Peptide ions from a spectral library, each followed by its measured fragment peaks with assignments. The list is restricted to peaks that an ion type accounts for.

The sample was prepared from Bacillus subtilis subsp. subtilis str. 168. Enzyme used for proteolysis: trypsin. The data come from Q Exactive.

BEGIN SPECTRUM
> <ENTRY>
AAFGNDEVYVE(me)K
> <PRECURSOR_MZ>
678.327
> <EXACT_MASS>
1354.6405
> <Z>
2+
* 115.087,12 a2
* 120.081,100 imm F
* 129.102,15 y1-H2O
* 130.086,7 y1-NH3
* 136.076,9 imm Y
* 143.082,7 b2
* 147.113,14 y1
* 177.103,5 internal-FG-CO
* 191.118,6 internal-AF-CO
* 205.097,6 internal-FG
* 215.138,6 internal-VE(me)-CO
* 219.113,3 internal-AF
* 230.079,2 internal-ND
* 243.135,3 internal-VE(me)
* 263.139,2 internal-VY
* 272.160,12 y2-H2O
* 287.099,3 internal-GND
* 290.172,13 y2
* 319.139,2 internal-FGN
* 344.147,4 internal-DEV
* 389.240,8 y3
* 507.210,2 internal-DEVY
* 552.306,11 y4
* 651.376,4 y5
* 688.255,1 b7-NH3
* 780.418,4 y6
* 895.444,5 y7
* 1009.489,5 y8
* 1049.469,2 b10-NH3
* 1066.499,18 b10
END SPECTRUM
Estimated confidence: probable, 90%

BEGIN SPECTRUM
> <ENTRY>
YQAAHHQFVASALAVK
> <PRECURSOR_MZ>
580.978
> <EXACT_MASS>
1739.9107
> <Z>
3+
* 110.072,23 imm H
* 120.081,10 imm F
* 129.103,23 y1-H2O
* 130.086,18 y1-NH3
* 136.076,100 imm Y
* 147.113,24 y1
* 159.113,3 y3(2+)
* 246.182,6 y2
* 286.139,7 b5(2+)
* 292.129,13 b2
* 418.695,4 b7(2+)
* 492.229,6 b8(2+)
* 501.337,42 y5
* 725.398,4 y14(2+)
END SPECTRUM
Estimated confidence: secure, 99%

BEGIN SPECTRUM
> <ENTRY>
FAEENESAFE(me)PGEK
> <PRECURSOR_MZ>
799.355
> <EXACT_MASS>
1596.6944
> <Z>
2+
* 102.056,4 imm E
* 120.081,45 imm F
* 147.113,9 y1
* 191.118,35 a2
* 201.087,10 internal-AE
* 219.113,36 b2
* 241.079,4 internal-EE-H2O
* 244.093,10 internal-EN
* 259.093,9 internal-EE
* 276.156,4 y2
* 284.124,10 internal-PGE
* 348.155,13 b3
* 430.230,100 y4
* 477.195,5 b4
* 555.280,4 y5-H2O
* 573.288,5 y5
* 720.354,9 y6
* 878.425,28 y8
* 1379.588,4 y12
END SPECTRUM
Estimated confidence: probable, 90%